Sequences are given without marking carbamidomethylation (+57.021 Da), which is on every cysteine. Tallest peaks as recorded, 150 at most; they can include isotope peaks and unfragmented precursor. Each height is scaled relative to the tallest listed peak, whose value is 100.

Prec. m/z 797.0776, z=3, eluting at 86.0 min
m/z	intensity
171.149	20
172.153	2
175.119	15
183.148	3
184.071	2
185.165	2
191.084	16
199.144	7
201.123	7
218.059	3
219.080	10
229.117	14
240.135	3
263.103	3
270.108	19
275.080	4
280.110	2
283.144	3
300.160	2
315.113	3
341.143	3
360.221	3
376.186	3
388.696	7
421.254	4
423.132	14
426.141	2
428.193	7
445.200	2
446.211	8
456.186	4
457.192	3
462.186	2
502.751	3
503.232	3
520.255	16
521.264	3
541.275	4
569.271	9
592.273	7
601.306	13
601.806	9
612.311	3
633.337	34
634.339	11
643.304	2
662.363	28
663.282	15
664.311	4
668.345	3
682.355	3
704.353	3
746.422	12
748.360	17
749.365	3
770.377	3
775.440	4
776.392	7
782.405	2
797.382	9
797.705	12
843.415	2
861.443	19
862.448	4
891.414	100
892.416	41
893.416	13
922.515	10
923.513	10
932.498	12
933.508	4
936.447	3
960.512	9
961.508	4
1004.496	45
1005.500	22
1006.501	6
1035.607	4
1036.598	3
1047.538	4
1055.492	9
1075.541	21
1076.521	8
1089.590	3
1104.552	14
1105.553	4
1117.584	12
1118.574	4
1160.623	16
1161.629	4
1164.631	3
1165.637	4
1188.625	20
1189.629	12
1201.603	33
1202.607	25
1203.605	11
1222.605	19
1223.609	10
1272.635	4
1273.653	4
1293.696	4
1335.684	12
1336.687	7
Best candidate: RQCFAIDILAPGDWLLCNVK [very high, 99%]
Neutral mass: 2388.211 Da
Order taken from the database: R1-C3, A5-I6, N18-K20
Interpreted peaks: int ID-CO (201.123), int ID (229.117), int PGD (270.108), int CN (275.080), int APGD (341.143), y3 (360.221), b6(2+) (388.696), b3 (445.200), b7(2+) (446.211), int PGDW (456.186), b8(2+) (502.751), y4-NH3 (503.232), y4 (520.255), y4+i (521.264), int PGDWL (569.271), b4 (592.273), y10(2+) (601.306), y10(2+)+i (601.806), y5 (633.337), y5+i (634.339), int PGDWLL (682.355), y6 (746.422), b6 (776.392), b7 (891.414), b7+i (892.416), b7+2i (893.416), y7 (932.498), y7+i (933.508), b8 (1004.496), b8+i (1005.500), b8+2i (1006.501), y8 (1047.538), a9 (1089.590), y9 (1104.552), y9+i (1105.553), b9 (1117.584), a10 (1160.623), a10+i (1161.629), b10 (1188.625), b10+i (1189.629), y10 (1201.603), y10+i (1202.607), y10+2i (1203.605), y11 (1272.635)

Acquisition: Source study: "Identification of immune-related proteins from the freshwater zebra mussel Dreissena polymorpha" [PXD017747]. Species sampled: Dreissena polymorpha. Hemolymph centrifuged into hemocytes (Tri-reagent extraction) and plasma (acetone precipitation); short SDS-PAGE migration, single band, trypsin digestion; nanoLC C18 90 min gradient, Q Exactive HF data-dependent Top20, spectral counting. Protease for the digest: trypsin. Instrument: Q Exactive HF.